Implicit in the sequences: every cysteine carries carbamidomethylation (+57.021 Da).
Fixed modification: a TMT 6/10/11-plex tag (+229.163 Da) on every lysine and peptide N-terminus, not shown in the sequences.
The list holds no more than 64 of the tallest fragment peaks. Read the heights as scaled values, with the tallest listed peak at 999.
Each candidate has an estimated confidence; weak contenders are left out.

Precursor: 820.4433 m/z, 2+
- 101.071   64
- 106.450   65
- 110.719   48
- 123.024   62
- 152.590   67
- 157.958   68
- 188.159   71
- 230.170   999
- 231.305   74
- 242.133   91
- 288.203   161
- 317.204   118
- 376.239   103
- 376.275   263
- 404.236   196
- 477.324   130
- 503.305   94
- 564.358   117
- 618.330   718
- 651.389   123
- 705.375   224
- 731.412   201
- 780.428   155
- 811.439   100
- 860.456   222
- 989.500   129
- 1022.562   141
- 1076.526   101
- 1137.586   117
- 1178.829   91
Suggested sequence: SSVDLEESSTK
Match confidence: very strong, 99%
Modified residues: only the fixed ones
Molecular formula: C63[13C]8H120N14[15N]2O27
Calculated monoisotopic mass: 1638.8718 Da
Error: +0.2 ppm
Matched intensity: 79%
Backbone bonds with an ion: 10 of 10
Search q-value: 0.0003
From protein: Biorientation of chromosomes in cell division protein 1-like 1 (BOD1L1, Q8NFC6)
Species: Homo sapiens
Observed mass: 1638.872 Da
Residues the ladder does not order: none
Matched peaks:
230.170: tag ion
317.204: b1
376.239: a2
376.275: y1
404.236: b2
477.324: y2
503.305: b3
564.358: y3
618.330: b4
651.389: y4
731.412: b5
780.428: y5
811.439: parent-H2O++
860.456: b6
989.500: b7
1022.562: y7
1076.526: b8
1137.586: y8

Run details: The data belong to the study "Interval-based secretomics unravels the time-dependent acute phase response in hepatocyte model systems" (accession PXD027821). organism=Homo sapiens. Experimental condition: material: secretome (cell culture supernatant). The digestion used trypsin. Data were collected on Q Exactive.